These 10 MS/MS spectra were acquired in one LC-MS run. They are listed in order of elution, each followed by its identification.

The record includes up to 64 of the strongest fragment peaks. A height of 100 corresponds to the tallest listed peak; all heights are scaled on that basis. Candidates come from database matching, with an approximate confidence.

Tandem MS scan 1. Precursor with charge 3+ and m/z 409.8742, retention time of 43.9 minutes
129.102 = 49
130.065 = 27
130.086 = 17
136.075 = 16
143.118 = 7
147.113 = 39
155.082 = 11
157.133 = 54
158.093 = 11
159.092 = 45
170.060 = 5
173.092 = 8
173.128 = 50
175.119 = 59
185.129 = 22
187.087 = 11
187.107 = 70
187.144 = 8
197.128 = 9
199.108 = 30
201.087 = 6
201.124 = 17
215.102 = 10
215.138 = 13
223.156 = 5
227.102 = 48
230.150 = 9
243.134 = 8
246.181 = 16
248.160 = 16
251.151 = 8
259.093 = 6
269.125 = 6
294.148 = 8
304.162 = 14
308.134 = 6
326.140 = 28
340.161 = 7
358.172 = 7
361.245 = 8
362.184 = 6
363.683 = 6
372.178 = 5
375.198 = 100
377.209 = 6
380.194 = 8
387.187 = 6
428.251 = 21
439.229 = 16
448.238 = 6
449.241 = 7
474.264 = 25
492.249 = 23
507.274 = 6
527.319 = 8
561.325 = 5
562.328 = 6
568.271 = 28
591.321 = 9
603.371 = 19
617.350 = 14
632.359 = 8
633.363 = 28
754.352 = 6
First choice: STHIEWVAER 99%
Observed mass: 1226.601 Da
Identified fragments: 375.198 y3 | 175.119 y1 | 159.092 W immonium | 568.271 b5 | 474.264 y4 | 439.229 b4 | 304.162 y2 | 158.093 y1-17 | 380.194 HIE internal | 358.172 y3-17 | 308.134 b3-18 | 754.352 b6 | 362.184 HIE-18 internal

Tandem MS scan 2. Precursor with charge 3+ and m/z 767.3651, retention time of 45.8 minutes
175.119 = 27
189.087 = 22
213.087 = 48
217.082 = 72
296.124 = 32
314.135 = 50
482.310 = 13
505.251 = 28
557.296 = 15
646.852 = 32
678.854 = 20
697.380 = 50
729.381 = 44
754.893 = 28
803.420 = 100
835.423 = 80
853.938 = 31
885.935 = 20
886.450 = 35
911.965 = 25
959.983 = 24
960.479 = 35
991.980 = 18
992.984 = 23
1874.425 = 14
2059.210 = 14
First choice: TDTPDTPDTPM[Oxidation]ATGASSRPPLR 90%
Observed mass: 2299.073 Da
Identified fragments: 803.420 y16-64(2+) | 835.423 y16(2+) | 217.082 b2 | 314.135 DTP internal | 697.380 y14-64(2+) | 729.381 y14(2+) | 960.479 y19-64(2+) 13C | 296.124 DTP-18 internal | 646.852 y13-64(2+) | 853.938 y17-64(2+) | 175.119 y1 | 959.983 y19-64(2+) | 189.087 a2 | 678.854 y13(2+) | 885.935 y17(2+) | 991.980 y19(2+) | 482.310 y4

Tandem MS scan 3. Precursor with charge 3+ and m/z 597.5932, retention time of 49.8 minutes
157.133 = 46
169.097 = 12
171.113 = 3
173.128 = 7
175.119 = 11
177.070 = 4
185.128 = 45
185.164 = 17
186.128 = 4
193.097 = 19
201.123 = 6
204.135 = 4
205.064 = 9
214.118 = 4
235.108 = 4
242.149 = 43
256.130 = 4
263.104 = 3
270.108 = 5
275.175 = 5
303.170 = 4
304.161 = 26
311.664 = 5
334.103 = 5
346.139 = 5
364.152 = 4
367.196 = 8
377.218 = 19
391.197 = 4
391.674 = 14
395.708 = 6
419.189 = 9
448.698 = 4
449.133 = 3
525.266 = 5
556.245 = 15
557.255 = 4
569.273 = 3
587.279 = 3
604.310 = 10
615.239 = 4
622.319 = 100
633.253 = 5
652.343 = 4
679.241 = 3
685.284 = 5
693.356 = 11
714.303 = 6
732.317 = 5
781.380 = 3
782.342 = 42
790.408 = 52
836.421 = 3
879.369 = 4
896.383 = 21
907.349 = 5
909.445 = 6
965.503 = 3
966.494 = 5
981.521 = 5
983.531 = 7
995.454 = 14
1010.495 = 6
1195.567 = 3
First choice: M[Oxidation]GEDFTVVNPEHDER 99%
Observed mass: 1789.758 Da
Identified fragments: 782.342 y6 | 304.161 y2 | 896.383 y7 | 556.245 y4 | 391.674 y6(2+) | 995.454 y8 | 175.119 y1 | 205.064 b2 | 419.189 y3 | 346.139 DFT-18 internal | 732.317 b7-64 | 633.253 b6-64 | 685.284 y5 | 334.103 b3 | 270.108 b3-64 | 448.698 y7(2+) | 177.070 a2 | 364.152 DFT internal | 449.133 b4 | 679.241 b6-18 | 1195.567 y10

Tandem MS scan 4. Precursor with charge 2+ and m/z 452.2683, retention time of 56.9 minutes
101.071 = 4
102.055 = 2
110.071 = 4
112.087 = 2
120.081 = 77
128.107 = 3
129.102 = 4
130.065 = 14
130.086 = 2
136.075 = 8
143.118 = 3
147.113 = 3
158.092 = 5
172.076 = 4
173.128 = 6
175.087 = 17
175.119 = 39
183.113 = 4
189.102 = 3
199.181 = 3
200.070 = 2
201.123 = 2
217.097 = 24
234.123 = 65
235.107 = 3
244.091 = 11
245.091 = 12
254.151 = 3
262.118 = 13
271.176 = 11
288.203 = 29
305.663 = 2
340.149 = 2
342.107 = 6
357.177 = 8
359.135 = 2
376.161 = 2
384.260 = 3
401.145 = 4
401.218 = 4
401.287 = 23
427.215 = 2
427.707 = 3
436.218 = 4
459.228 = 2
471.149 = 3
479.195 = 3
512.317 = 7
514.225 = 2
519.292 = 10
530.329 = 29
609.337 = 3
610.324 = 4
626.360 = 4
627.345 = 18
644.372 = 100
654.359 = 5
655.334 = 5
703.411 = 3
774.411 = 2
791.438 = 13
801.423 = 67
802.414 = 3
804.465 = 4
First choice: VTALPAGFK 95%
Observed mass: 902.522 Da
Identified fragments: 120.081 F immonium | 519.292 y5 | 173.128 a2 | 129.102 y1-18 | 804.465 y8 | 183.113 b2-18 | 703.411 y7 | 254.151 b3-18 | 147.113 y1 | 201.123 b2 | 130.086 y1-17
Probably co-isolated: NFNEILR/2 at m/z 453.24, with 175.119 y1 | 262.118 b2 | 288.203 y2 | 376.161 b3 | 401.287 y3 | 530.329 y4 | 644.372 y5 | 791.438 y6

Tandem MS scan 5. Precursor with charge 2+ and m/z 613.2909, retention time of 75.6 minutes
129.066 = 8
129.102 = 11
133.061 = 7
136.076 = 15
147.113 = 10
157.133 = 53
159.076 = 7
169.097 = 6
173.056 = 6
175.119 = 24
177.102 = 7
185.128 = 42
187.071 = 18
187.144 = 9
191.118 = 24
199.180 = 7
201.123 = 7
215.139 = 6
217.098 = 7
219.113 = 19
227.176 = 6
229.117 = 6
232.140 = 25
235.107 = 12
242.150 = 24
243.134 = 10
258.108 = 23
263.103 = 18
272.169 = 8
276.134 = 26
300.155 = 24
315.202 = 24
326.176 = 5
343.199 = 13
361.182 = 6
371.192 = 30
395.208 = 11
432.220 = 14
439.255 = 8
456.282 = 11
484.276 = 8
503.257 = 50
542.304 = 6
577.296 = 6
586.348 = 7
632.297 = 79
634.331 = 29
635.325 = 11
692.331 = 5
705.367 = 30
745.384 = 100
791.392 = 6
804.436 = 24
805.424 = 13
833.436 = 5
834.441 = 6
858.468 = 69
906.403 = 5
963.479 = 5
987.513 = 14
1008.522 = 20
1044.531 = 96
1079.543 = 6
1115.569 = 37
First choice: FDATVDFDPAK 90%
Observed mass: 1224.567 Da
Identified fragments: 315.202 y3 | 263.103 b2 | 235.107 a2 | 129.102 y1-18 | 147.113 y1 | 201.123 y2-17 | 577.296 y5 | 791.392 y7 | 963.479 y9 | 692.331 y6
Probably co-isolated: FAGFVAPAYQR/2 at m/z 613.82, with 175.119 y1 | 219.113 b2 | 276.134 b3 | 634.331 y5 | 705.367 y6 | 804.436 y7 | 1008.522 y9

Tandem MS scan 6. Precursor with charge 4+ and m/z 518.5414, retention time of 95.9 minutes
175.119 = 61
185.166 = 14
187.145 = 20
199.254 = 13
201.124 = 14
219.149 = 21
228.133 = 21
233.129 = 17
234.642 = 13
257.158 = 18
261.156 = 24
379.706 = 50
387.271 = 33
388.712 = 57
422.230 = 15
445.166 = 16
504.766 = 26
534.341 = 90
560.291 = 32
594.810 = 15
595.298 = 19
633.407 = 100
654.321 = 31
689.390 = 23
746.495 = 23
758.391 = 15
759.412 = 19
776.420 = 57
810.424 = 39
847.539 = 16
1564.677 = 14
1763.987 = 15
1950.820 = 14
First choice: RLPHNASPYTSTIVFLVR 90%
Observed mass: 2070.136 Da
Identified fragments: 633.407 y5 | 534.341 y4 | 175.119 y1 | 388.712 b7(2+) | 776.420 b7 | 379.706 b7-18(2+) | 387.271 y3 | 560.291 b10-18(2+) | 654.321 b12-18(2+) | 746.495 y6 | 689.390 b6 | 257.158 y2-17 | 847.539 y7

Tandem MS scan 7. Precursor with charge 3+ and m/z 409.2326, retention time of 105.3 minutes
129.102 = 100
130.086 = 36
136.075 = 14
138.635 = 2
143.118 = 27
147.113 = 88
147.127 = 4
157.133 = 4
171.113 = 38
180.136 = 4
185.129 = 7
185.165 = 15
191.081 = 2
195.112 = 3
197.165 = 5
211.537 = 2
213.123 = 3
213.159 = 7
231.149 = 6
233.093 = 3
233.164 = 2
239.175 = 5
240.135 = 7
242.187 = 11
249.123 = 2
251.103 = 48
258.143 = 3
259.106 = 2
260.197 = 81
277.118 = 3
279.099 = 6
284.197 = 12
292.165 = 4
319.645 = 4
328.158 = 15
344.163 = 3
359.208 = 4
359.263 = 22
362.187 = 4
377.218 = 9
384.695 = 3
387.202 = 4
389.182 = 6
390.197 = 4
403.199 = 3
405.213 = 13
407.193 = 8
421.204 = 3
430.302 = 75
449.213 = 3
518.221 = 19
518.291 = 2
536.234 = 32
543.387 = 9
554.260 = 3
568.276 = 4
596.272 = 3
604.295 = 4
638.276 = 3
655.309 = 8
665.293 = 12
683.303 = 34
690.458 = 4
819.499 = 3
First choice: DYKEFLAVLK 99%
Observed mass: 1224.676 Da
Identified fragments: 129.102 y1-18 | 147.113 y1 | 260.197 y2 | 430.302 y4 | 251.103 a2 | 171.113 AV internal | 130.086 y1-17 | 683.303 b5 | 536.234 b4 | 143.118 AV-28 internal | 359.263 y3 | 518.221 b4-18 | 185.165 VL-28 internal | 136.075 Y immonium | 405.213 KEF internal | 284.197 LAV internal | 665.293 b5-18 | 242.187 y2-18 | 543.387 y5 | 655.309 a5 | 407.193 b3 | 240.135 KE-18 internal | 213.159 VL internal | 185.129 LA internal | 389.182 b3-18 | 279.099 b2 | 180.136 y3(2+) | 292.165 YK internal | 568.276 YKEF internal | 690.458 y6 | 157.133 LA-28 internal | 387.202 KEF-18 internal | 819.499 y7 | 258.143 KE internal | 277.118 EF internal | 249.123 EF-28 internal | 259.106 EF-18 internal

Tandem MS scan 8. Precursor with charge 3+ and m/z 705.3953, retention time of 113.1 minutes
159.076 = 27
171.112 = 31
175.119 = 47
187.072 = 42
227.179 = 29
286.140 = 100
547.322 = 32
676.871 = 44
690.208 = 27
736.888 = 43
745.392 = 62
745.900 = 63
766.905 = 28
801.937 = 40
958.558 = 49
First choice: DAVLLIHGAEHGTSAILALGR 90%
Observed mass: 2113.164 Da
Identified fragments: 286.140 b3 | 745.900 y15(2+) 13C | 745.392 y15(2+) | 958.558 y10 | 175.119 y1 | 676.871 y14(2+) | 736.888 b15(2+) | 187.072 b2 | 801.937 y16(2+) | 171.112 AV internal | 159.076 a2

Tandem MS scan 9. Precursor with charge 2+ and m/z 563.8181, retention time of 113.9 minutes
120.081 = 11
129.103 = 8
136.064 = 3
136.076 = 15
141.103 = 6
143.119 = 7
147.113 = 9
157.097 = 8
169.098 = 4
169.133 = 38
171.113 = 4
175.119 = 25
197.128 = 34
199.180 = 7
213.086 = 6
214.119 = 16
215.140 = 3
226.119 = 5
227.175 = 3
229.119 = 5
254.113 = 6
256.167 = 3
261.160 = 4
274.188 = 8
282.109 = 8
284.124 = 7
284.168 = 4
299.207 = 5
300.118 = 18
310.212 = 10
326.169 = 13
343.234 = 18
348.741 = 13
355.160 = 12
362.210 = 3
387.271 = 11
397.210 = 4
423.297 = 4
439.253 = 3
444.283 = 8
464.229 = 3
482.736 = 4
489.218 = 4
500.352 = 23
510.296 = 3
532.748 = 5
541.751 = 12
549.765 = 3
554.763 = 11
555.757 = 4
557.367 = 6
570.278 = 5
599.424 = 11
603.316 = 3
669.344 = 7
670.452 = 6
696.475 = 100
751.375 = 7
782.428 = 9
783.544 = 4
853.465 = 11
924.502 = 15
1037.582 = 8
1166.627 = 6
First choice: [Gln->pyro-Glu]-QSTMPVLLVR 99%
Observed mass: 1125.622 Da
Identified fragments: 696.475 y6 | 175.119 y1 | 500.352 y4 | 300.118 b3 | 348.741 y6(2+) | 387.271 y3 | 599.424 y5 | 310.212 PVL internal | 282.109 b3-18 | 274.188 y2 | 423.297 PVLL internal

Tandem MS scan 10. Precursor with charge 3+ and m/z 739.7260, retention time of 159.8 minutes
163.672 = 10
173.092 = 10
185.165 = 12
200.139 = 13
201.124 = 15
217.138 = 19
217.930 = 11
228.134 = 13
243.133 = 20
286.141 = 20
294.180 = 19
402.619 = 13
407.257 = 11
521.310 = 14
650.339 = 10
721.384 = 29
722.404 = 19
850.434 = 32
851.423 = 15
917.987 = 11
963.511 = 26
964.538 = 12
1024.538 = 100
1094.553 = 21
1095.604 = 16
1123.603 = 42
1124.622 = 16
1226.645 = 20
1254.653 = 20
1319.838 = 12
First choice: GDLVSRPVAEVMLEAENLFK 90%
Observed mass: 2216.156 Da
Identified fragments: 1024.538 b10 | 1123.603 b11 | 850.434 y7 | 721.384 y6 | 963.511 y8 | 1094.553 y9 | 286.141 b3 | 1226.645 a12 | 1254.653 b12 | 243.133 LE internal | 294.180 y2 | 521.310 y4 | 228.134 NL internal | 200.139 NL-28 internal | 650.339 y5

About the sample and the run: Origin (species): Cupriavidus metallidurans CH34. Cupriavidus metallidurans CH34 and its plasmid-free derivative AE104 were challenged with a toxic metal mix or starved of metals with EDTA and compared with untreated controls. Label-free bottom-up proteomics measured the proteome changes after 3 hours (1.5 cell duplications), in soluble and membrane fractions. Conditions of this sample: medium: Tris-buffered mineral salt medium with sodium gluconate. Peptides were generated by digestion with trypsin. How were the spectra acquired? On Orbitrap Exploris 480, using HCD.